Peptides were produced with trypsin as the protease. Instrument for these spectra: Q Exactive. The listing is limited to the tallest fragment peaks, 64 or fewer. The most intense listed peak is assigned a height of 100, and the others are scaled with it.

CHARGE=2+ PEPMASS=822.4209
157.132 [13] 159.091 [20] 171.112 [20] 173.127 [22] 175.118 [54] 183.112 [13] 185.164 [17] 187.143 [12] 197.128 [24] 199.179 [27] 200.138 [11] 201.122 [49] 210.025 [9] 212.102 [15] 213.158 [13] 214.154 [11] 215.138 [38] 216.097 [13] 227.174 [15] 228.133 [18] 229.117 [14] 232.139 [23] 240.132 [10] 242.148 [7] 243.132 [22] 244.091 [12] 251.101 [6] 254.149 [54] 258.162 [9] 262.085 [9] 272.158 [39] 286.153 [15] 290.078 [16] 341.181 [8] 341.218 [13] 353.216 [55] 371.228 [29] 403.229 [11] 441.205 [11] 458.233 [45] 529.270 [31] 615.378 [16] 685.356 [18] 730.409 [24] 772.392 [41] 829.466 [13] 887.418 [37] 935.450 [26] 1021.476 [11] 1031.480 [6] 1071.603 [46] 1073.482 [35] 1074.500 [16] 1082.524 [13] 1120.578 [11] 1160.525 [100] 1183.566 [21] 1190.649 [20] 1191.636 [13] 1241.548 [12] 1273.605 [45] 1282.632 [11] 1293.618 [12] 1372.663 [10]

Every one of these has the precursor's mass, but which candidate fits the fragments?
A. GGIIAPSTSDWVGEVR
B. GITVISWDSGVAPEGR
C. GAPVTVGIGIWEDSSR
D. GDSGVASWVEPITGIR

The answer is GITVISWDSGVAPEGR, option B. Matched b and y ions stand at 4 for A, 14 for B, 1 for C and 1 for D.

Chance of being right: 0.99
Marked peaks:
159.091	immonium W
171.112	b2
173.127	int. TV-CO
175.118	y1
183.112	int. TV-H2O
185.164	int. VI-CO
187.143	int. IT-CO
197.128	int. IT-H2O
201.122	int. TV
213.158	int. VI
215.138	int. IT
228.133	int. GVA
232.139	y2
254.149	b3-H2O
272.158	b3
353.216	b4-H2O
371.228	b4
441.205	y4-NH3
458.233	y4
529.270	y5
685.356	y7
772.392	y8
887.418	y9
1073.482	y10
1160.525	y11
1273.605	y12
1372.663	y13